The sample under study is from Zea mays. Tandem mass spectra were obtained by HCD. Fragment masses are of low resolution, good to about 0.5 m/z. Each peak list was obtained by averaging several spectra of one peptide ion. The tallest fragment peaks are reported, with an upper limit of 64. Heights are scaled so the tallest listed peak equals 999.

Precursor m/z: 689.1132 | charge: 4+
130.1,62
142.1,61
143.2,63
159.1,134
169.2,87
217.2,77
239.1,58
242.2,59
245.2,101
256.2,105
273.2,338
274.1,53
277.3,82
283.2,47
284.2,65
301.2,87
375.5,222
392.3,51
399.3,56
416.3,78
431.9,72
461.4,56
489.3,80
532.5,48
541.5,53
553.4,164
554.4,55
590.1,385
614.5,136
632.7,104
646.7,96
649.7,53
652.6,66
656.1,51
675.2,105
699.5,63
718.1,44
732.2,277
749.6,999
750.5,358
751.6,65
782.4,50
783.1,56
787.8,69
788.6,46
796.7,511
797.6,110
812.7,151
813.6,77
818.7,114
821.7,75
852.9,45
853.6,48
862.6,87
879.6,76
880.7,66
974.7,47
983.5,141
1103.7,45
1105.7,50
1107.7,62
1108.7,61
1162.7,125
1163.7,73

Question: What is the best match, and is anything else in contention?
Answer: NWPPFFPIIHNDIGNEIPVHLQR (99%)

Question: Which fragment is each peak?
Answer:
416.3	y(3)
553.4	y(4)
277.3	y(4)²⁺
652.6	y(5)
749.6	y(6)
375.5	y(6)²⁺
862.6	y(7)
431.9	y(7)²⁺
1105.7	y(9)
1162.7	y(10)
821.7	y(14)²⁺
983.5	y(17)²⁺
818.7	y(21)³⁺
301.2	b(2)
796.7	b(13)²⁺
399.3	y(3)-NH3
283.2	b(2)-H2O
284.2	b(2)-NH3
273.2	a(2)
812.7	y(14)-H2O²⁺ or y(21)-H2O³⁺
159.1	imm. W
554.4	y(4) isotope
750.5	y(6) isotope
1163.7	y(10) isotope

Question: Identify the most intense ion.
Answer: m/z 749.6 corresponds to y(6), i.e. the last 6 residues (PVHLQR), charge 1+.